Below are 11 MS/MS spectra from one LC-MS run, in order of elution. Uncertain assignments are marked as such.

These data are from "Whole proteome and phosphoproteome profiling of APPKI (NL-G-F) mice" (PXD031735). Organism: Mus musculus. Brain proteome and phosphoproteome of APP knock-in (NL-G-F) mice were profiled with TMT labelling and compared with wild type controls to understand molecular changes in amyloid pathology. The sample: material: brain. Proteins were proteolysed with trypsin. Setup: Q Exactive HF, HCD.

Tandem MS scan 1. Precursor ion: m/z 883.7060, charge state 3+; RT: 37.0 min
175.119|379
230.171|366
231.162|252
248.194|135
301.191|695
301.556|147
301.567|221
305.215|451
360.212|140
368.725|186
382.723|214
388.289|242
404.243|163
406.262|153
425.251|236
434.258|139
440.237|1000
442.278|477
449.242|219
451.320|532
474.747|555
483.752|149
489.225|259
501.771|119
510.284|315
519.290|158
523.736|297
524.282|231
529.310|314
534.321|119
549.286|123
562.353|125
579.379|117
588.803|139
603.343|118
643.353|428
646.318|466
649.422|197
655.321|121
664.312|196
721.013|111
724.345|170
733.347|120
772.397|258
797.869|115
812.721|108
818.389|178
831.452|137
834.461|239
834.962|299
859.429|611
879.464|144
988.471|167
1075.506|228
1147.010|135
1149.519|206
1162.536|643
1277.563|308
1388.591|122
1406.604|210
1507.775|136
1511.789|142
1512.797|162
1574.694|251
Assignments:
| m/z | ion |
|---|---|
| 175.119 | y1 |
| 442.278 | y4 |
| 529.310 | y5 |
| 643.353 | y6 |
| 772.397 | y7 |
| 859.429 | y8 |
| 988.471 | y9 |
| 1075.506 | y10 |
| 1162.536 | y11 |
| 1277.563 | y12 |
| 1406.604 | y13 |
| 231.162 | b1(2+) |
| 489.225 | b5(2+) |
| 425.251 | y4-17 |
| 1388.591 | y13-18 |
| 1574.694 | y15-98 |
| 301.191 | b3-98(2+) |
| 382.723 | b4-98(2+) |
| 879.464 | b5-98 |
| 440.237 | b5-98(2+) |
| 523.736 | b6-98(2+) |
| 305.215 | tag ion |
Call: [TMTpro]-RAS[Phospho]YDS[Phospho]VEDSSESENSPVAR
Estimated confidence: secure, 99%
Runners-up: none

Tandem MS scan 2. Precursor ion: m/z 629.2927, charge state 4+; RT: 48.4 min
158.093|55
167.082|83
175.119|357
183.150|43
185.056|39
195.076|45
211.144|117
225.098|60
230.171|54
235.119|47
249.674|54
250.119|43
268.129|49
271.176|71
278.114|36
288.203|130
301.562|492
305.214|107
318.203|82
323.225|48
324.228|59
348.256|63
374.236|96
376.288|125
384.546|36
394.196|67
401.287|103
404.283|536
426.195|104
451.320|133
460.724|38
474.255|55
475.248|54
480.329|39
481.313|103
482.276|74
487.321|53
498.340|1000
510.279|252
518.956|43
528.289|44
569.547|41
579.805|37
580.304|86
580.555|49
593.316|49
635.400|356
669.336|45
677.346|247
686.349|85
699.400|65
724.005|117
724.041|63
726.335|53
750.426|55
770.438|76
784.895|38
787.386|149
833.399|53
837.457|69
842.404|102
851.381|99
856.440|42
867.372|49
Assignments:
| m/z | ion |
|---|---|
| 175.119 | y1 |
| 288.203 | y2 |
| 401.287 | y3 |
| 498.340 | y4 |
| 249.674 | y4(2+) |
| 635.400 | y5 |
| 318.203 | y5(2+) |
| 750.426 | y6 |
| 837.457 | y7 |
| 394.196 | b7(3+) |
| 158.093 | y1-17 |
| 271.176 | y2-17 |
| 480.329 | y4-18 |
| 481.313 | y4-17 |
| 474.255 | y8-18(2+) |
| 487.321 | b2-98 |
| 726.335 | b10-98(2+) |
| 324.228 | PLL internal |
| 305.214 | tag ion |
Call: [TMTpro]-S[Phospho]LHRNSTSS[Phospho]DQSDHPLLR
Estimated confidence: outside chance, 25%
Runners-up: [TMTpro]-S[Phospho]LHRNSTS[Phospho]SDQSDHPLLR - outside chance, 20%; [TMTpro]-S[Phospho]LHRNS[Phospho]TSSDQSDHPLLR - outside chance, 20%; [TMTpro]-S[Phospho]LHRNST[Phospho]SSDQSDHPLLR - outside chance, 15%
Too few site-determining ions to place the modification firmly.

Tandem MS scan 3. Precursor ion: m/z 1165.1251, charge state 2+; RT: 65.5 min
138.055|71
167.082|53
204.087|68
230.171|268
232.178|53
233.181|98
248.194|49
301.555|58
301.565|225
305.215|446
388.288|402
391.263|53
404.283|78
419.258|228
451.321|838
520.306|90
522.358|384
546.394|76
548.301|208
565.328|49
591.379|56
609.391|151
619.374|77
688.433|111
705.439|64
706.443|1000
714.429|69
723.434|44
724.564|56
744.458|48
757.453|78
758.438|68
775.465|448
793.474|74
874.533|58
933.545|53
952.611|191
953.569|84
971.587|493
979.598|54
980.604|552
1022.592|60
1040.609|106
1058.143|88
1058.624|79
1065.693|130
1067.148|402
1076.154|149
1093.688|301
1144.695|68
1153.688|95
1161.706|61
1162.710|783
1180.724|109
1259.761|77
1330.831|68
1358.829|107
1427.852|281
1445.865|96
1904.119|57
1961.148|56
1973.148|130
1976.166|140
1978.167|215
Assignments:
| m/z | ion |
|---|---|
| 451.321 | y1 |
| 522.358 | y2 |
| 609.391 | y3 |
| 706.443 | y4 |
| 419.258 | b1 |
| 548.301 | b2 |
| 980.604 | b3 |
| 1093.688 | b4 |
| 591.379 | y3-18 |
| 688.433 | y4-18 |
| 775.465 | y5-98 |
| 874.533 | y6-98 |
| 971.587 | y7-98 |
| 1162.710 | b5-98 |
| 1259.761 | b6-98 |
| 1358.829 | b7-98 |
| 391.263 | a1 |
| 520.306 | a2 |
| 952.611 | a3 |
| 1065.693 | a4 |
| 546.394 | K[TMTpro]L internal |
| 305.215 | tag ion |
Call: [TMTpro]-NEK[TMTpro]LS[Phospho]PVS[Phospho]PSAK[TMTpro]
Estimated confidence: secure, 98%
Runners-up: none

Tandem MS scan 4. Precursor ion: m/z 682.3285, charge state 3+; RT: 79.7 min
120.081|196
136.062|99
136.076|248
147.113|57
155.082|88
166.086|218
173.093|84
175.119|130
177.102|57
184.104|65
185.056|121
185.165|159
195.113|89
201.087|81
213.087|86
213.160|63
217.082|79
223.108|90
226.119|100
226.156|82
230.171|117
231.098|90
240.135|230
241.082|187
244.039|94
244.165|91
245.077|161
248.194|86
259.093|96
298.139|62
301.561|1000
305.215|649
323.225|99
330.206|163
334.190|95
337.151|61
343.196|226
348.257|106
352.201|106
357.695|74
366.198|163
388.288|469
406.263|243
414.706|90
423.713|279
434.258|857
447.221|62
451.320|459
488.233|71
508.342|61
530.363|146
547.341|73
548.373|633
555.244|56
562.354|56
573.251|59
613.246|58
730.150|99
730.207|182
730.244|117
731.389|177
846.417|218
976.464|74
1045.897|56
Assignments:
| m/z | ion |
|---|---|
| 451.320 | y1 |
| 731.389 | y3 |
| 366.198 | y3(2+) |
| 423.713 | y4(2+) |
| 488.233 | y5(2+) |
| 846.417 | b5 |
| 357.695 | y3-17(2+) |
| 414.706 | y4-18(2+) |
| 120.081 | imm(F) |
Call: [TMTpro]-FGIS[Phospho]GSHEDLS[Phospho]K[TMTpro]
Estimated confidence: uncertain, 45%
Runners-up: [TMTpro]-FGISGS[Phospho]HEDLS[Phospho]K[TMTpro] - uncertain, 45%
Too few site-determining ions to place the modification firmly.

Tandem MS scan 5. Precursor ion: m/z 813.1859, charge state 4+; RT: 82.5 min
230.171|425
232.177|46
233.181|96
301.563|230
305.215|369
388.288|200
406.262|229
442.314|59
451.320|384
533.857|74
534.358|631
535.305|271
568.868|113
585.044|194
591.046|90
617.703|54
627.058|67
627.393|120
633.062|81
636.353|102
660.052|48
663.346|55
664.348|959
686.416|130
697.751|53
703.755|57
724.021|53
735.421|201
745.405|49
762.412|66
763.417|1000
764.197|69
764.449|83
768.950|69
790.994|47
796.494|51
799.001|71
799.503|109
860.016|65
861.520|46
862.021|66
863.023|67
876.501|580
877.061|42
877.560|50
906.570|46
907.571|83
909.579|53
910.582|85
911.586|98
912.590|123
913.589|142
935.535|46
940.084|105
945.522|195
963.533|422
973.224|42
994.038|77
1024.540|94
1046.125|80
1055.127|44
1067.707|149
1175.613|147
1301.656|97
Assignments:
| m/z | ion |
|---|---|
| 451.320 | y1 |
| 442.314 | y2(2+) |
| 1067.707 | y4 |
| 534.358 | y4(2+) |
| 617.703 | y8(3+) |
| 406.262 | b1 |
| 535.305 | b2 |
| 664.348 | b3 |
| 763.417 | b4 |
| 876.501 | b5 |
| 963.533 | b6 |
| 1175.613 | b8 |
| 568.868 | y5-98(2+) |
| 877.061 | y8-98(2+) |
| 745.405 | b4-18 |
| 945.522 | b6-18 |
| 1301.656 | b10-98 |
| 636.353 | a3 |
| 735.421 | a4 |
| 935.535 | a6 |
| 305.215 | tag ion |
| 877.560 | y8-98(2+) iso1 |
Call: [TMTpro]-TEEVLSPDGS[Phospho]PSK[TMTpro]S[Phospho]PSK[TMTpro]K[TMTpro]
Estimated confidence: probable, 90%
Runners-up: none

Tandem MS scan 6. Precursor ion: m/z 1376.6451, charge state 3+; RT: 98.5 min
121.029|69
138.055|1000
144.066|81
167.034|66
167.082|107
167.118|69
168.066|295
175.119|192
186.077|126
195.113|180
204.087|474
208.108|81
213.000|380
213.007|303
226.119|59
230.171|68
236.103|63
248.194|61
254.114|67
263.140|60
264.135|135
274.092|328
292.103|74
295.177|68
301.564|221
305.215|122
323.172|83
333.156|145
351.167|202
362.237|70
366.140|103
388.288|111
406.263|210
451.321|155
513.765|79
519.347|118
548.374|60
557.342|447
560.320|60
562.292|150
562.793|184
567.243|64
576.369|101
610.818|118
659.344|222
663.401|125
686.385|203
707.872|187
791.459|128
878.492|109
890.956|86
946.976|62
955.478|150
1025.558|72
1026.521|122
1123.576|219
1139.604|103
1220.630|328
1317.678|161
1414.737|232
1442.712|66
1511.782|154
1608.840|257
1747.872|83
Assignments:
| m/z | ion |
|---|---|
| 175.119 | y1 |
| 557.342 | y5 |
| 686.385 | y6 |
| 1026.521 | y9 |
| 513.765 | y9(2+) |
| 1123.576 | y10 |
| 562.292 | y10(2+) |
| 1220.630 | y11 |
| 610.818 | y11(2+) |
| 1317.678 | y12 |
| 659.344 | y12(2+) |
| 1414.737 | y13 |
| 707.872 | y13(2+) |
| 1511.782 | y14 |
| 1608.840 | y15 |
| 406.263 | b1 |
| 519.347 | b2 |
| 576.369 | b3 |
| 663.401 | b4 |
| 791.459 | b5 |
| 878.492 | b6 |
| 1025.558 | b7 |
| 1139.604 | b8 |
| 1442.712 | b11 |
| 548.374 | a3 |
| 167.118 | PP-28 internal |
| 195.113 | PP internal |
| 567.243 | PPNEE internal |
| 305.215 | tag ion |
| 562.793 | y10(2+) iso1 |
Call: [TMTpro]-TLGSQSFNTSDSTM[Oxidation]LT[Phospho]PPSS[Phospho]PPPPPPPNEEPATLR
Estimated confidence: outside chance, 25%
Runners-up: [TMTpro]-TLGSQSFNTSDS[Phospho]TM[Oxidation]LTPPSS[Phospho]PPPPPPPNEEPATLR - outside chance, 15%; [TMTpro]-TLGSQSFNTSDSTM[Oxidation]LTPPS[Phospho]S[Phospho]PPPPPPPNEEPATLR - outside chance, 10%; [TMTpro]-TLGSQSFNTSDS[Phospho]TM[Oxidation]LT[Phospho]PPSSPPPPPPPNEEPATLR - outside chance, 10%
Too few site-determining ions to place the modification firmly.

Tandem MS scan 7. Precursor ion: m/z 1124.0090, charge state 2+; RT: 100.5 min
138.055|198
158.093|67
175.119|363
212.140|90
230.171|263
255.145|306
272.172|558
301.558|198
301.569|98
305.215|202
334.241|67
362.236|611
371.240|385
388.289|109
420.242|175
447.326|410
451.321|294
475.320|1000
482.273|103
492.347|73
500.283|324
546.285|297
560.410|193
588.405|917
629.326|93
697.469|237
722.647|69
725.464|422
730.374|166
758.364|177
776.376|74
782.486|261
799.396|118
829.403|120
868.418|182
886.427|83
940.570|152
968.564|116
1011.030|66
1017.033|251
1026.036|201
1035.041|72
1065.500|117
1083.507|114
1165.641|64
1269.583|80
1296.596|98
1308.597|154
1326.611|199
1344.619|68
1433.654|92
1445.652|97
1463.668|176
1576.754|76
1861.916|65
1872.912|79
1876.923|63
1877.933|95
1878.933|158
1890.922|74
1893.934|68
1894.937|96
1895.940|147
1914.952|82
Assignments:
| m/z | ion |
|---|---|
| 175.119 | y1 |
| 272.172 | y2 |
| 371.240 | y3 |
| 500.283 | y4 |
| 629.326 | y5 |
| 730.374 | y6 |
| 362.236 | b1 |
| 475.320 | b2 |
| 588.405 | b3 |
| 725.464 | b4 |
| 782.486 | b5 |
| 968.564 | b6 |
| 158.093 | y1-17 |
| 255.145 | y2-17 |
| 482.273 | y4-18 |
| 799.396 | y7-98 |
| 886.427 | y8-98 |
| 1165.641 | b8-98 |
| 334.241 | a1 |
| 447.326 | a2 |
| 560.410 | a3 |
| 697.469 | a4 |
| 940.570 | a6 |
| 305.215 | tag ion |
Call: [TMTpro]-GLLHGWS[Phospho]QSS[Phospho]TEEVPR
Estimated confidence: probable, 90%
Runners-up: [TMTpro]-GLLHGWS[Phospho]QS[Phospho]STEEVPR - outside chance, 5%
Too few site-determining ions to place the modification firmly.

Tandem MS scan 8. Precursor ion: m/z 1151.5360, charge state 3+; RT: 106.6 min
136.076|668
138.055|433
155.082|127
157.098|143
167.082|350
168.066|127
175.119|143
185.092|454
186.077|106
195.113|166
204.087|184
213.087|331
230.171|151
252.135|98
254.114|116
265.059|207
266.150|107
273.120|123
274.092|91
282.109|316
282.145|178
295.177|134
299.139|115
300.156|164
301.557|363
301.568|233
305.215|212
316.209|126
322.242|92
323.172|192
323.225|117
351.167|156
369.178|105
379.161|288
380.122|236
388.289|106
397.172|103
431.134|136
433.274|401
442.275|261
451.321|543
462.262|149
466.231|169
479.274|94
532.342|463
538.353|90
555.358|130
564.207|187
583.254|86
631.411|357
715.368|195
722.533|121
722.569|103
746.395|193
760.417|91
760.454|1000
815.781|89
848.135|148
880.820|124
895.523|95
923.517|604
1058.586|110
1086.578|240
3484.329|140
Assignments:
| m/z | ion |
|---|---|
| 380.122 | y3 |
| 564.207 | y5 |
| 433.274 | b1 |
| 532.342 | b2 |
| 631.411 | b3 |
| 760.454 | b4 |
| 923.517 | b5 |
| 1086.578 | b6 |
| 185.092 | y2-98 |
| 265.059 | y2-18 |
| 282.145 | y3-98 |
| 369.178 | y4-98 |
| 466.231 | y5-98 |
| 895.523 | a5 |
| 1058.586 | a6 |
| 273.120 | SQG internal |
| 323.172 | PGAP internal |
| 479.274 | PGAPR internal |
| 136.076 | imm(Y) |
| 305.215 | tag ion |
Call: [TMTpro]-QVVEYYASQGIS[Phospho]PGAPRPSTPAM[Oxidation]TPSPS[Phospho]P
Estimated confidence: outside chance, 25%
Runners-up: [TMTpro]-QVVEYYASQGISPGAPRPST[Phospho]PAM[Oxidation]TPSPS[Phospho]P - outside chance, 25%; [TMTpro]-QVVEYYASQGISPGAPRPSTPAM[Oxidation]T[Phospho]PSPS[Phospho]P - outside chance, 15%; [TMTpro]-QVVEYYASQGISPGAPRPS[Phospho]TPAM[Oxidation]TPSPS[Phospho]P - outside chance, 5%
Too few site-determining ions to place the modification firmly.

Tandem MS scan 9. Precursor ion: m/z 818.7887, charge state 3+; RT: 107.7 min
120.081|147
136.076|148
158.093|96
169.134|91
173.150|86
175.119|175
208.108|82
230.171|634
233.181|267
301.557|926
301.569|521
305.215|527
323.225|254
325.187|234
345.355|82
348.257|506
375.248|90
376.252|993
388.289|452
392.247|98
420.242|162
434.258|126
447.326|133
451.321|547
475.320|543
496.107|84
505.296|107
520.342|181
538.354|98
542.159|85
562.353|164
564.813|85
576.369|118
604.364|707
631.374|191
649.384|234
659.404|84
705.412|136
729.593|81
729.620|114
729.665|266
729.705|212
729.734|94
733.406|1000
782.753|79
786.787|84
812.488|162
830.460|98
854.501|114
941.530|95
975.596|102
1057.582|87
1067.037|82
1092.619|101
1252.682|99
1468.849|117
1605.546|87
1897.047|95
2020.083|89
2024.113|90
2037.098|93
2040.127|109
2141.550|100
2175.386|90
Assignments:
| m/z | ion |
|---|---|
| 451.321 | y1 |
| 376.252 | b1 |
| 475.320 | b2 |
| 604.364 | b3 |
| 733.406 | b4 |
| 830.460 | b5 |
| 1057.582 | b7 |
| 854.501 | b10(2+) |
| 520.342 | y2-98 |
| 649.384 | y3-98 |
| 812.488 | y9-98(2+) |
| 941.530 | y11-98(2+) |
| 348.257 | a1 |
| 447.326 | a2 |
| 576.369 | a3 |
| 705.412 | a4 |
| 325.187 | PLN internal |
| 562.353 | K[TMTpro]E internal |
| 975.596 | PLNAFK[TMTpro] internal |
| 120.081 | imm(F) |
| 305.215 | tag ion |
Call: [TMTpro]-AVEEPLNAFK[TMTpro]ES[Phospho]K[TMTpro]
Estimated confidence: secure, 99%
Runners-up: none

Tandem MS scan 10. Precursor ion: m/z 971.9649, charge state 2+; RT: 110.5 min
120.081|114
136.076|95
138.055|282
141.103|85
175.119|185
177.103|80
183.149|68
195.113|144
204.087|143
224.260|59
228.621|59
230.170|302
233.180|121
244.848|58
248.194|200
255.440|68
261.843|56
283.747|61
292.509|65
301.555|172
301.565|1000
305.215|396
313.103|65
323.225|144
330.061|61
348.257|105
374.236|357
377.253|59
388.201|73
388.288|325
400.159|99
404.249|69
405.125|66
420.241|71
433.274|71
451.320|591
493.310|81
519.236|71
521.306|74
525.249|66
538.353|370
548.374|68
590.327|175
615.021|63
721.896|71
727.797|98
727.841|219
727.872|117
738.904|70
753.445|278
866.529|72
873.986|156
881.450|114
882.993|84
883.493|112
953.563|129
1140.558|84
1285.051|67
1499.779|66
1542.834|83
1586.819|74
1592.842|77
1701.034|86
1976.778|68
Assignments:
| m/z | ion |
|---|---|
| 451.320 | y1 |
| 538.353 | y2 |
| 753.445 | y4 |
| 866.529 | y5 |
| 953.563 | y6 |
| 521.306 | b2-98 |
| 120.081 | imm(F) |
| 305.215 | tag ion |
Call: [TMTpro]-S[Phospho]FS[Phospho]GFSISQSK[TMTpro]
Estimated confidence: secure, 98%
Runners-up: none

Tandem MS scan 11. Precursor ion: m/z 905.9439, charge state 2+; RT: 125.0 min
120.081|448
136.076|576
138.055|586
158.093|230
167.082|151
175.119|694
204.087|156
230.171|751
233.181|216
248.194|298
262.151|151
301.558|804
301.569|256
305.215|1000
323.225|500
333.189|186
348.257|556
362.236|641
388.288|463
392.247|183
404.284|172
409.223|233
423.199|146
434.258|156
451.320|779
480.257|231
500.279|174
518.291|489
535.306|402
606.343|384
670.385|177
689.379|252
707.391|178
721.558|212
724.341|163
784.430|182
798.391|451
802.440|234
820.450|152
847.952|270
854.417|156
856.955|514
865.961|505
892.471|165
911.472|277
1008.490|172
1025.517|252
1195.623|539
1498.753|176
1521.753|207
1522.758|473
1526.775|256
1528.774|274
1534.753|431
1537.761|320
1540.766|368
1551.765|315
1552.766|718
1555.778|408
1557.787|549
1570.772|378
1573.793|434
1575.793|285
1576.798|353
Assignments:
| m/z | ion |
|---|---|
| 175.119 | y1 |
| 262.151 | y2 |
| 333.189 | y3 |
| 480.257 | y4 |
| 798.391 | y7 |
| 911.472 | y8 |
| 1025.517 | y9 |
| 1195.623 | y11 |
| 362.236 | b1 |
| 158.093 | y1-17 |
| 724.341 | y6-17 |
| 1008.490 | y9-17 |
| 518.291 | b3-98 |
| 802.440 | b6-98 |
| 856.955 | precursor-98(2+) |
| 120.081 | imm(F) |
| 305.215 | tag ion |
Call: [TMTpro]-GSS[Phospho]GLNLGNFFASR
Estimated confidence: probable, 90%
Runners-up: [TMTpro]-GS[Phospho]SGLNLGNFFASR - outside chance, 10%
Too few site-determining ions to place the modification firmly.